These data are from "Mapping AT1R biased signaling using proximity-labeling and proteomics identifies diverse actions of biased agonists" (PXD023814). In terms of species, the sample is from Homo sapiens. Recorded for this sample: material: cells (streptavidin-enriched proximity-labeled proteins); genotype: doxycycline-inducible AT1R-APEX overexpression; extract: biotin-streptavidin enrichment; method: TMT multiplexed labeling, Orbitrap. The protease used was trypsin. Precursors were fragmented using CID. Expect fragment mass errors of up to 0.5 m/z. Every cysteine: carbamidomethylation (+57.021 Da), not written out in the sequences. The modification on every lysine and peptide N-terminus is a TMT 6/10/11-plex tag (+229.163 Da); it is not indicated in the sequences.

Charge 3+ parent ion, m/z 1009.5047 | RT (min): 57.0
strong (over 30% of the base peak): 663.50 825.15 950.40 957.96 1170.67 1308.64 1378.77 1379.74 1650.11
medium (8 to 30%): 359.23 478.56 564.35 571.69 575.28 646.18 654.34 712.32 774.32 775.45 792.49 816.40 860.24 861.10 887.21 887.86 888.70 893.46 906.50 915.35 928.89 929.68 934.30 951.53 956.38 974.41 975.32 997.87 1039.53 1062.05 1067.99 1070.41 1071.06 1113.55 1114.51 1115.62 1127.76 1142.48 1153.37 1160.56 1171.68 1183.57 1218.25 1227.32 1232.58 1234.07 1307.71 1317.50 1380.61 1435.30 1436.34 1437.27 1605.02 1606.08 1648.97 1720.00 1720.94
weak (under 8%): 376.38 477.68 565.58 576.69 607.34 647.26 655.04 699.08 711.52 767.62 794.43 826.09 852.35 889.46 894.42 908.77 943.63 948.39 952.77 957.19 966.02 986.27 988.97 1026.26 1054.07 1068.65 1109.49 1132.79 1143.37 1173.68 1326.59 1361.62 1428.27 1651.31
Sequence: ESEAQISWFAPEDHGYGTEVSTK, probability 0.99
Modifications: only the fixed ones | Calculated mass: 3025.4711 Da | Precursor mass error: +7.0 ppm | Explained intensity: 53% | Bonds covered: 17 of 22 | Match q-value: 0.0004 | From protein: ATP-dependent DNA/RNA helicase DHX36 (DHX36, Q9H2U1) | Protein positions: 109-131 | Measured neutral mass: 3025.492 Da | Residues whose order the peaks leave open: S2-E3, F9-A10, P11-E12, D13-H14, S21-T22
Labelled peaks:
376.38,y1 +K
564.35,y3 +ST
663.50,y4 +V
792.49,y5 +E
893.46,y6 +T
950.40,y7 +G
1113.55,y8 +Y
1170.67,y9 +G
712.32,y11++ +DH
1648.97,y13 +PE
825.15,y13++
934.30,y15++ +FA
1070.41,y17++ +SW
359.23,b1 +E
575.28,b3 +SE
646.18,b4 +A
774.32,b5 +Q
974.41,b7 +IS
1160.56,b8 +W
1378.77,b10 +FA
928.89,b14++
1067.99,b17++ +GYG
1142.48,b8-H2O
1361.62,b10-NH3
948.39,b15-H2O++
1173.68,b19-H2O++
654.34,y10++ or b9++
860.24,y14++ or b13++
1307.71,y10 or b9
1720.00,y14 or b13
647.26,b4 isotope
894.42,y6 isotope
951.53,y7 isotope
975.32,b7 isotope
1114.51,y8 isotope
1143.37,b8-H2O isotope
1171.68,y9 isotope
1379.74,b10 isotope